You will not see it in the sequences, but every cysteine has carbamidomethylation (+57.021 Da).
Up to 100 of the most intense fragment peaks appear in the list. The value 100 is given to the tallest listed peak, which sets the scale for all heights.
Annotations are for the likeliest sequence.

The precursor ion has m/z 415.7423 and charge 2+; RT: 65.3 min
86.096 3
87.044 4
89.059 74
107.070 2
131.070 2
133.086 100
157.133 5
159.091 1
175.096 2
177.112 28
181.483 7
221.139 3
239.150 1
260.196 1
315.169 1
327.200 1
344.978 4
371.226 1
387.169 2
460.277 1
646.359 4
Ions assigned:
86.10,imm L/I
157.13,a2+
159.09,imm W
260.20,y2+
315.17,y5-NH3++
460.28,y4+
646.36,y5+
Peptide candidates:
1. AIWEAIK [favoured, 70%]
2. something unlisted [outside chance, 30%]

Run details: The sample originates from Homo sapiens. The study asks which post-translational modifications leucyl-tRNA synthetase (LARS) acquires when cells are stimulated with amino acids, linked to its lysosomal, mTORC1-activating role. FLAG-tagged LARS expressed in HEK293T cells was affinity-purified after 24 h amino acid starvation or after 1 h amino acid restimulation, and the LARS gel band was analysed for phosphorylation. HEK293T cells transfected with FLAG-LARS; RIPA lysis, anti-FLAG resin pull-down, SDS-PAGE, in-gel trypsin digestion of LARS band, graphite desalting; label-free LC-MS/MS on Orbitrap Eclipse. Conditions of this sample: strain: HEK293T; material: cells; genotype: overexpression of FLAG-tagged LARS; extract: anti-FLAG affinity purification, in-gel digest of LARS band. The sample was digested using trypsin. The peptides were measured on Orbitrap Eclipse.